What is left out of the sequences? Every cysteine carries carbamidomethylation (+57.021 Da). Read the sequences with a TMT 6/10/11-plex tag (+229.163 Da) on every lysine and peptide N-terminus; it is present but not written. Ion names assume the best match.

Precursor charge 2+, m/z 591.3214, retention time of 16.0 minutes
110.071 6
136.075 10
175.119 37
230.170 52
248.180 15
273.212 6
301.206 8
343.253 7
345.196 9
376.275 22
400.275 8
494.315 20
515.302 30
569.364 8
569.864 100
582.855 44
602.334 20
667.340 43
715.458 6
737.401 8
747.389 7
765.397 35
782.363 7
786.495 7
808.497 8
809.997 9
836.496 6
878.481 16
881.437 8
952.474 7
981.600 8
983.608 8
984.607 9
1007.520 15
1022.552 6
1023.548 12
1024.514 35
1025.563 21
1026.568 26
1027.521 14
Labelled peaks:
- y1, 175.119
- y5, 667.340
- y6, 782.363
- y7, 881.437
- b1, 301.206
- b2, 400.275
- b3, 515.302
- b4, 602.334
- b5, 765.397
- b6, 878.481
- b7, 1007.520
- b5-H2O, 747.389
- a1, 273.212
- a5, 737.401
- immonium Y, 136.075
- intact tag, 230.170
Putative peptide: AVDSYIER [99%]
Mass error: -0.7 ppm; Share of listed intensity explained: 43%; Protein: Glucoamylase (CTHT_0002240, G0RZA2); Order not fixed by the main ion series: none

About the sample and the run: Biological source: Thermochaetoides thermophila. Recorded for this sample: strain: CGMCC 3.17990; material: mycelium; medium: CCM medium; time: 3 days growth; temperature: 30, 50 and 55 °C mixed in one TMT set; fraction: 5. Peptides were generated by digestion with trypsin. Setup: Q Exactive Plus, HCD.